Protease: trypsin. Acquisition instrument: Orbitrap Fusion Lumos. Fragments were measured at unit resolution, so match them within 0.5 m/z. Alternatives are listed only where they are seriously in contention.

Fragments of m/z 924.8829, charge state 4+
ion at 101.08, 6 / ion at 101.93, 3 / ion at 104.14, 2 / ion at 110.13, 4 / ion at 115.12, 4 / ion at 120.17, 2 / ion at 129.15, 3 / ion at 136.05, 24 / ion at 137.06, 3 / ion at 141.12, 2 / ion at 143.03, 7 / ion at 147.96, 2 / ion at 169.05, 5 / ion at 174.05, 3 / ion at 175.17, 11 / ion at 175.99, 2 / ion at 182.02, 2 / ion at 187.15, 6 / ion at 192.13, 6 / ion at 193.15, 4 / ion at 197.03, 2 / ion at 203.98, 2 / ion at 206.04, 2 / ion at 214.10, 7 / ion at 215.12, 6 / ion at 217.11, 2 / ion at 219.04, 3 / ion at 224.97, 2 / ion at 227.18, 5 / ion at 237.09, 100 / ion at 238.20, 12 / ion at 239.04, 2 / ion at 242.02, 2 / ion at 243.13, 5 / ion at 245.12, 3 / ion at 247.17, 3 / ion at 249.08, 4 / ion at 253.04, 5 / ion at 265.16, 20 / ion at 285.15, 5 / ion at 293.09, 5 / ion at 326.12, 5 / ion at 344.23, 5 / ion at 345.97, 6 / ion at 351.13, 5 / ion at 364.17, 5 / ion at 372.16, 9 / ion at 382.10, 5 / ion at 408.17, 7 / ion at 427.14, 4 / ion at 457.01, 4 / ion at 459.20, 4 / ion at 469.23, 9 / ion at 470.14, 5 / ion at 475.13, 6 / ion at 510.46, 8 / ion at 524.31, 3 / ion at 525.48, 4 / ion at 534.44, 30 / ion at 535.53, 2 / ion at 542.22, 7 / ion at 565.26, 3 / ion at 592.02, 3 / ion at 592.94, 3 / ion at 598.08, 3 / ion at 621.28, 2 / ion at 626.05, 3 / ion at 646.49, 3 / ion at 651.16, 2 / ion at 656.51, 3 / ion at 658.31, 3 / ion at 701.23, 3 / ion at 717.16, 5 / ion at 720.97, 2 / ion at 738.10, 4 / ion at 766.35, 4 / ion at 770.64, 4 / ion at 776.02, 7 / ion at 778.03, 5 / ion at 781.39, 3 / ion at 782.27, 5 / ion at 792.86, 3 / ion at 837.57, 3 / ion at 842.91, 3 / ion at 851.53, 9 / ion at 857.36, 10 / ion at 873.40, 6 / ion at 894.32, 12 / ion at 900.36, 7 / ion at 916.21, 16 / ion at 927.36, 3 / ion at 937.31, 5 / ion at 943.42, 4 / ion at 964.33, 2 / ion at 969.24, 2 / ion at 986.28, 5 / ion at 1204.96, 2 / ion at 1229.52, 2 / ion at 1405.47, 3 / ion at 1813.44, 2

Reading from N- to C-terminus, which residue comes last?
Arginine [R].

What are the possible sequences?
TYEDM[Oxidation]TLEELEDHEDEFNEEDERAIEMYR
Confidence: 0.99

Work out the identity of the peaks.
175.17: y(1)
469.23: y(3)
782.27: y(6)
534.44: y(8)++
851.53: y(13)++
916.21: y(14)++
857.36: y(20)+++
265.16: b(2)
894.32: y(21)-H2O+++
247.17: b(2)-H2O
237.09: a(2)
104.14: immonium M
110.13: immonium H
120.17: immonium F
136.05: immonium Y

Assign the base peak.
The ion observed at m/z 237.09 is a(2). It represents the first 2 residues (TY), charge 1+, minus CO.

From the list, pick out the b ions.
b2.

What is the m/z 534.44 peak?
The identity of the m/z 534.44 peak is y(8)++: the last 8 residues (ERAIEMYR), charge 2+.

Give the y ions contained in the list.
y1, y3, y6, y8, y13, y14 and y20.